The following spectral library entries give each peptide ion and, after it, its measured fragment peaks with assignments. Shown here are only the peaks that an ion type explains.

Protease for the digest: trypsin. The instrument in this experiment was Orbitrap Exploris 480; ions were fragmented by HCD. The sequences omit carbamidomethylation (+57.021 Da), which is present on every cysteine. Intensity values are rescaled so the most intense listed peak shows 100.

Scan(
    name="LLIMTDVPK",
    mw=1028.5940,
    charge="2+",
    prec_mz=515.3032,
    mass_to_charge=np.array([129.1021, 130.0862, 147.1128, 199.1803, 227.1754, 244.1655, 447.1908, 458.2588, 461.2077, 559.3112, 690.3488, 803.4305, 916.5179]),
    rel=np.array([100, 13, 25, 79, 34, 35, 6, 24, 8, 10, 25, 31, 13]),
    assignment=["y1-H2O", "y1-NH3", "y1", "a2", "b2", "y2", "int. MTDV", "y4", "int. IMTD", "y5", "y6", "y7", "y8"]
)
Probability correct: 99%